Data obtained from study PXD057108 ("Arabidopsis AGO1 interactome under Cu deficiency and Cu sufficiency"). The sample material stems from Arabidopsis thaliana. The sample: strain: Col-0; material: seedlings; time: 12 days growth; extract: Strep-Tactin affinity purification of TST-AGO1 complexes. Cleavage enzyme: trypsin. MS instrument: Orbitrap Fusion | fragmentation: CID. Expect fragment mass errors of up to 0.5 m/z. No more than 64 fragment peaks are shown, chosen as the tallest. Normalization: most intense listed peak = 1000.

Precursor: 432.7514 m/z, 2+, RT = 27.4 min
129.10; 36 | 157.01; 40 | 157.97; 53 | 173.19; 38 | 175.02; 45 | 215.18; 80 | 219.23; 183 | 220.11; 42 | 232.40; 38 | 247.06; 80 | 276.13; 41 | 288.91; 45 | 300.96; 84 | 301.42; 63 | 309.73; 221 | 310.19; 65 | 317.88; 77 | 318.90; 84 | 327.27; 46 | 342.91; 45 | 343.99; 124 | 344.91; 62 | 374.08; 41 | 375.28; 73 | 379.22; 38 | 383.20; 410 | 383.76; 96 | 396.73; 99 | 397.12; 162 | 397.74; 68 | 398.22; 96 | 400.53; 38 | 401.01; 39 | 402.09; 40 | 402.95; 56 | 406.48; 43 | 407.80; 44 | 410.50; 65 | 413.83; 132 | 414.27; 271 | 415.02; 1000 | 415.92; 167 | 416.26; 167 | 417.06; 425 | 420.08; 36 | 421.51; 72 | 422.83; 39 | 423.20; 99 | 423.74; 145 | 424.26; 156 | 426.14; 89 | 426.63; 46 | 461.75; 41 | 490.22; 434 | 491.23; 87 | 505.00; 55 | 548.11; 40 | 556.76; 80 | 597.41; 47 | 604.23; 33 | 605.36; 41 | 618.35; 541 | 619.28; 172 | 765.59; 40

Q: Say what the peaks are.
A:
m/z 175.02: y1 +R
m/z 490.22: y4 +DLS
m/z 618.35: y5 +K
m/z 309.73: y5^2+
m/z 383.20: y6^2+ +F
m/z 247.06: b2 +VF
m/z 219.23: a2
m/z 423.74: precursor-H2O^2+
m/z 491.23: y4 isotope
m/z 619.28: y5 isotope

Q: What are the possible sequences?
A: VFKDLSR
Confidence: high, 95%
Runners-up: n/a

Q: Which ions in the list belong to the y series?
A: y1, y4, y5 and y6.

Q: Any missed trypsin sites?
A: Uncut after K3; total 1.

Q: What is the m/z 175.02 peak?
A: The peak at m/z 175.02 is assigned to y1, which represents the last residue (R), charge 1+.

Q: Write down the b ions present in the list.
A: b2.